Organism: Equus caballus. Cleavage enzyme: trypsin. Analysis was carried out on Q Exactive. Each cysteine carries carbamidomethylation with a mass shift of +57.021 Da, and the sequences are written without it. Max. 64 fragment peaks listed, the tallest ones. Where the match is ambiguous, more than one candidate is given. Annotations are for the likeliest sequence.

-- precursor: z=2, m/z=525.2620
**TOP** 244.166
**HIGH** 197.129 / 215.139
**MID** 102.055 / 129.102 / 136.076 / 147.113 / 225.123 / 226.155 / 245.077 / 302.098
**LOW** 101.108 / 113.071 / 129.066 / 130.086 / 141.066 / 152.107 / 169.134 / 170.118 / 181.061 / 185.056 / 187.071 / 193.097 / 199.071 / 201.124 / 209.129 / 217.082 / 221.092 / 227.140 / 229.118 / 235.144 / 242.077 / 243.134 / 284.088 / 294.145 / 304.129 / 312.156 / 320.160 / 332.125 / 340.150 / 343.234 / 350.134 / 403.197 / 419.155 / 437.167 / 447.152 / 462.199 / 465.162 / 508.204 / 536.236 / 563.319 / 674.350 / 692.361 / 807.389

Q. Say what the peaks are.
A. y(1) (147.113), y(2) (244.166), y(3) (343.234), y(5) (563.319), y(6) (692.361), y(7) (807.389), b(2) (243.134), y(1)-18 (129.102), y(1)-17 (130.086), y(2)-18 (226.155), y(2)-17 (227.140), y(6)-18 (674.350), b(2)-18 (225.123), b(3)-18 (340.150), a(1) (102.055), a(2) (215.139), internal VP-28 (169.134), internal EG (187.071), internal GY-28 (193.097), internal VP (197.129), internal LD-28 (201.124), internal DE-28 (217.082), internal GY (221.092), internal LD (229.118), internal DE (245.077), internal DEG-18 (284.088), internal DEG (302.098), internal GYV (320.160), internal EGY-18 (332.125), internal EGY (350.134), internal DEGY (465.162), imm(K) (101.108), imm(Y) (136.076)

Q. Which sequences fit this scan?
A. ELDEGYVPK (confident, 99%)

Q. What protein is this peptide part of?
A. Albumin (ALB, P35747), residues 515 to 523.

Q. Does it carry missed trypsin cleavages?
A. No.